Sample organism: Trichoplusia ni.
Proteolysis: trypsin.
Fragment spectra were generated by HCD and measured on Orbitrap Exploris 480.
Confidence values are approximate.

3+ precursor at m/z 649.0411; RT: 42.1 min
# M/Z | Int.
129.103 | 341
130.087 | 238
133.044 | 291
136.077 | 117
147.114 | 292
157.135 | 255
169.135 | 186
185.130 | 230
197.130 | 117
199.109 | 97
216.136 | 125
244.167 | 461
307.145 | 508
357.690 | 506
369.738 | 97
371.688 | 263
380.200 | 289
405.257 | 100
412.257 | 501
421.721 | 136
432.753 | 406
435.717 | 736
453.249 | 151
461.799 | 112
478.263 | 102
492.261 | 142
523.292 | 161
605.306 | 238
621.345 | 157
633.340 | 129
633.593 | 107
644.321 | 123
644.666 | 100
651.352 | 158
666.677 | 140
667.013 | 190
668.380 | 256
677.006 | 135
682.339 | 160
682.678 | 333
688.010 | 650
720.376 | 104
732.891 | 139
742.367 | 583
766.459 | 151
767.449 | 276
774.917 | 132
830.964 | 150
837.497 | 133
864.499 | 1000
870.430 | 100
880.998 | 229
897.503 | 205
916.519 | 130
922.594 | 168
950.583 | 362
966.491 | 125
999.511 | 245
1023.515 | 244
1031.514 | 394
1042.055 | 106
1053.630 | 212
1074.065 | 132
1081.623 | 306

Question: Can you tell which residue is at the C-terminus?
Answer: Lysine, i.e. K.

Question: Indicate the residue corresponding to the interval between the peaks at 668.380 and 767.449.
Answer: Gap: 99.069 | Match: valine (V) | Residue mass: 99.068

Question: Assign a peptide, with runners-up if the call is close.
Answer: LATQLRGPLMPVQQPAPK, very strong

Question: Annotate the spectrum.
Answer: 147.114 -> y1 | 244.167 -> y2 | 412.257 -> y4 | 668.380 -> y6 | 767.449 -> y7 | 864.499 -> y8 | 432.753 -> y8 2+ | 880.998 -> y16 2+ | 916.519 -> y17 2+ | 185.130 -> b2 | 837.497 -> b8 | 950.583 -> b9 | 1081.623 -> b10 | 129.103 -> y1-H2O | 130.087 -> y1-NH3 | 523.292 -> y5-NH3 | 651.352 -> y6-NH3 | 157.135 -> a2 | 922.594 -> a9 | 1053.630 -> a10 | 453.249 -> internal PVQQ

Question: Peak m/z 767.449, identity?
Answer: The ion at m/z 767.449 is y7, corresponding to the last 7 residues (VQQPAPK), charge 1+.

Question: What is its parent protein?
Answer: 60S ribosomal protein L13 (LOC113497028, A0A7E5VV98), residues 144 to 161.